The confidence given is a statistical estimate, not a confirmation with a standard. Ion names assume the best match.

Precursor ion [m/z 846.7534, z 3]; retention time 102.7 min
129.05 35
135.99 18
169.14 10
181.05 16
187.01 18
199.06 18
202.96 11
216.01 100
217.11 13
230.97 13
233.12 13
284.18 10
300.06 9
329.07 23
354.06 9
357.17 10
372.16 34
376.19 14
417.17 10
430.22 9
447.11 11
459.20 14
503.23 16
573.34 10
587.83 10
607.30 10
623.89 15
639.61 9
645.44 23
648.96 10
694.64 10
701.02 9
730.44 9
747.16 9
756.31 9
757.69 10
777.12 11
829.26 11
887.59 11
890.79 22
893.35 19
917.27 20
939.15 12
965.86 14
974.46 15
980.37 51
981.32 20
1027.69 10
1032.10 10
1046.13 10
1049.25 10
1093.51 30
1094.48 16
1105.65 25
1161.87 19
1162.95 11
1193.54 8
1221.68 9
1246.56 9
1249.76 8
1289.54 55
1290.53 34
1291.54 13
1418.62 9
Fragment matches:
372.16 → y3 +PKK
503.23 → y4 +M
893.35 → y8
980.37 → y9 +S
1093.51 → y10 +L
1289.54 → y12 +PV
645.44 → y12(2+)
1418.62 → y13 +E
939.15 → y17(2+)
974.46 → y18(2+) +A
1032.10 → y19(2+) +D
1105.65 → y20(2+) +F
1161.87 → y21(2+) +L
216.01 → b2 +SQ
329.07 → b3 +L
129.05 → y1-H2O
199.06 → b2-NH3
459.20 → b4-NH3
981.32 → y9 13C
1094.48 → y10 13C
1290.53 → y12 13C
Suggested sequence: SQLFDALDDDEPVLSSGVFMPKK - 99%
Modifications: none
Error: +1.0 ppm
Observed mass: 2537.238 Da

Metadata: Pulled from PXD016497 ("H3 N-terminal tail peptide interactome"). The sample analysed here came from Xenopus laevis. Conditions of this sample: material: egg extract; extract: biotinylated H3.3 N-terminal tail peptide pull-down, streptavidin beads. Peptides were produced with trypsin as the protease. Tandem mass spectra were obtained on Orbitrap Fusion by means of HCD fragmentation. Expect fragment mass errors of up to 0.5 m/z.